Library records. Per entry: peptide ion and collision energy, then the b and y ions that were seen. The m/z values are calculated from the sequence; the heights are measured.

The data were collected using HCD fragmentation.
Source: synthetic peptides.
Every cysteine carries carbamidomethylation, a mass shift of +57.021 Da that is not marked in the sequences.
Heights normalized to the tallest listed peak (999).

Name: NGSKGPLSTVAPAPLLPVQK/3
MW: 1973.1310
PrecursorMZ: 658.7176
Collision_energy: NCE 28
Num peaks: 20
147.113 95 y(1)
397.760 549 y(7)++
421.722 91 b(9)++
433.279 31 y(8)++
471.293 309 y(4)
481.805 279 y(9)++
506.775 66 b(11)++
517.324 110 y(10)++
555.301 33 b(12)++
584.377 92 y(5)
654.357 109 b(7)
695.888 31 b(15)++
741.389 33 b(8)
794.513 710 y(7)
842.437 352 b(9)
865.551 95 y(8)
941.505 126 b(10)
962.603 999 y(9)
1012.542 268 b(11)
1033.641 207 y(10)

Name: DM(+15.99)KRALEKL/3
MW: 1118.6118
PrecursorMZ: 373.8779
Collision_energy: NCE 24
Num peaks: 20
132.102 743 y(1)
251.665 6 y(4)++
260.197 114 y(2)
263.070 137 b(2)
274.136 125 b(4)++
287.184 11 y(5)++
309.655 33 b(5)++
365.235 281 y(6)++
366.197 82 b(6)++
389.239 73 y(3)
429.282 999 y(7)++
430.718 235 b(7)++
494.766 981 b(8)++
502.324 28 y(4)
502.800 150 y(8)++
547.266 9 b(4)
573.361 45 y(5)
618.303 9 b(5)
731.387 36 b(6)
860.429 117 b(7)

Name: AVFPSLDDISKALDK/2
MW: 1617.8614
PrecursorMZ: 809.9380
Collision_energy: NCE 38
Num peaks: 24
147.113 322 y(1)
171.113 999 b(2)
262.140 460 y(2)
318.181 126 b(3)
375.224 223 y(3)
415.234 27 b(4)
445.253 35 y(8)++
446.261 455 y(4)
502.767 60 y(9)++
559.309 148 y(10)++
574.356 331 y(5)
587.311 29 b(11)++
602.825 232 y(11)++
651.351 697 y(12)++
661.388 667 y(6)
724.885 123 y(13)++
774.472 415 y(7)
889.499 387 y(8)
1004.526 612 y(9)
1117.610 316 y(10)
1173.615 47 b(11)
1204.642 560 y(11)
1301.695 577 y(12)
1448.763 37 y(13)

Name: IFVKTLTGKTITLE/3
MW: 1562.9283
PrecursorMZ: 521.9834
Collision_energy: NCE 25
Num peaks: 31
148.060 964 y(1)
261.145 157 y(2)
261.160 224 b(2)
351.731 7 b(6)++
360.228 62 b(3)
362.192 31 y(3)
402.255 15 b(7)++
431.748 16 y(8)++
488.323 26 b(4)
545.337 49 b(10)++
576.324 8 y(5)
589.371 48 b(5)
601.879 91 b(11)++
602.861 85 y(11)++
652.395 999 y(12)++
652.403 999 b(12)++
702.455 94 b(6)
704.419 22 y(6)
708.945 287 b(13)++
725.929 498 y(13)++
761.440 96 y(7)
803.503 120 b(7)
860.524 25 b(8)
862.488 72 y(8)
975.572 11 y(9)
988.619 20 b(9)
1076.620 44 y(10)
1089.667 32 b(10)
1202.751 12 b(11)
1303.783 15 y(12)
1303.798 15 b(12)

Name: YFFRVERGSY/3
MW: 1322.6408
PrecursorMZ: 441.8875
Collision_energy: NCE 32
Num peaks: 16
182.081 102 y(1)
269.113 15 y(2)
307.658 2 b(4)++
311.139 7 b(2)
326.135 3 y(3)
433.728 33 y(7)++
482.236 26 y(4)
499.764 133 b(7)++
507.262 655 y(8)++
528.275 2 b(8)++
571.791 23 b(9)++
580.796 999 y(9)++
611.278 22 y(5)
614.309 2 b(4)
710.347 51 y(6)
998.521 2 b(7)

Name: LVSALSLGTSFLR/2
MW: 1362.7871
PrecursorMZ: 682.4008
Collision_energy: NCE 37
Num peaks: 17
175.119 228 y(1)
213.160 353 b(2)
288.203 45 y(2)
300.192 140 b(3)
371.229 76 b(4)
435.271 17 y(3)
484.313 15 b(5)
522.303 75 y(4)
571.345 10 b(6)
623.351 91 y(5)
680.373 654 y(6)
793.457 534 y(7)
880.489 999 y(8)
993.573 308 y(9)
1064.610 158 y(10)
1151.642 765 y(11)
1250.710 40 y(12)

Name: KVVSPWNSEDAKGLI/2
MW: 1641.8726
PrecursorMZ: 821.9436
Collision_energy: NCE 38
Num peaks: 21
132.102 234 y(1)
228.171 630 b(2)
245.186 236 y(2)
327.239 888 b(3)
414.271 721 b(4)
430.302 999 y(4)
501.340 347 y(5)
511.324 69 b(5)
615.312 60 y(11)++
616.366 165 y(6)
697.403 205 b(6)
699.854 119 b(13)++
745.409 59 y(7)
811.446 129 b(7)
832.441 205 y(8)
946.484 179 y(9)
1132.563 130 y(10)
1142.548 302 b(10)
1213.585 131 b(11)
1229.616 179 y(11)
1316.648 115 y(12)

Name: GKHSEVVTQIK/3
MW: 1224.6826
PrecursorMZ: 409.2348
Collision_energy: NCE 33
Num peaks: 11
147.113 225 y(1)
186.124 85 b(2)
260.197 349 y(2)
319.666 114 b(6)++
323.183 63 b(3)
410.215 80 b(4)
489.303 999 y(4)
539.257 210 b(5)
588.372 542 y(5)
638.326 281 b(6)
687.440 71 y(6)

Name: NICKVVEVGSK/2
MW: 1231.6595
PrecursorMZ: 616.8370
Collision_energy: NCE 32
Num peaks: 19
147.113 183 y(1)
228.134 310 b(2)
234.145 124 y(2)
291.166 300 y(3)
388.165 169 b(3)
390.235 395 y(4)
503.273 908 y(9)++
516.260 22 b(4)
519.277 270 y(5)
559.816 223 y(10)++
615.328 114 b(5)
618.346 421 y(6)
714.397 73 b(6)
717.414 544 y(7)
843.439 95 b(7)
845.509 460 y(8)
942.508 52 b(8)
1005.540 999 y(9)
1086.561 29 b(10)